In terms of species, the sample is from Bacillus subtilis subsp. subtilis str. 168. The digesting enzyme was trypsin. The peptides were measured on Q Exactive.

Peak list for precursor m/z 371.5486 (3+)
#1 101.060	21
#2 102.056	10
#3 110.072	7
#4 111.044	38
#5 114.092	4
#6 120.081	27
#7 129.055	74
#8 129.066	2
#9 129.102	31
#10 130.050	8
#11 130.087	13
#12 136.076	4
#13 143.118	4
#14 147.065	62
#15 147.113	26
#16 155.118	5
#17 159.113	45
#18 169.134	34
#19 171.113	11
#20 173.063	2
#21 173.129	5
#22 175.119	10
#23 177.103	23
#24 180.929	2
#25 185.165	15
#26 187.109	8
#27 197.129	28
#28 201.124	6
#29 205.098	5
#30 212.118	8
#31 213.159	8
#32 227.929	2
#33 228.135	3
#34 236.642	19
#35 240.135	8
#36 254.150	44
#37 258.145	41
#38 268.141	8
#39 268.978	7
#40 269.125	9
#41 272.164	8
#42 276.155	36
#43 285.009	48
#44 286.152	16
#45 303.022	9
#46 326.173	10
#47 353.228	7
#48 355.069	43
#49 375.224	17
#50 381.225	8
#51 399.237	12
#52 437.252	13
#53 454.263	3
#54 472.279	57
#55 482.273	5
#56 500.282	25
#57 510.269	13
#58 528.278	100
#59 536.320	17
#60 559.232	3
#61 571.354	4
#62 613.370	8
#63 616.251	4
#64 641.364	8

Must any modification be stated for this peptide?
Nope.

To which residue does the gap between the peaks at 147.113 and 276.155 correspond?
Delta = 129.042; match: glutamate (E) (residue mass 129.043).

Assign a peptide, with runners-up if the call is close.
ERLELPVEK (very high)

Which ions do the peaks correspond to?
102.056 = a(1); 129.102 = y(1)-H2O; 130.087 = y(1)-NH3; 147.113 = y(1); 236.642 = y(4)²⁺; 258.145 = y(2)-H2O; 268.141 = b(2)-H2O; 269.125 = b(2)-NH3; 276.155 = y(2); 286.152 = b(2); 326.173 = internal PVE; 375.224 = y(3); 381.225 = b(3)-H2O; 399.237 = b(3); 454.263 = y(4)-H2O; 472.279 = y(4); 500.282 = a(4); 510.269 = b(4)-H2O; 528.278 = b(4); 613.370 = a(5); 641.364 = b(5)

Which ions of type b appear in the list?
b2, b3, b4 and b5.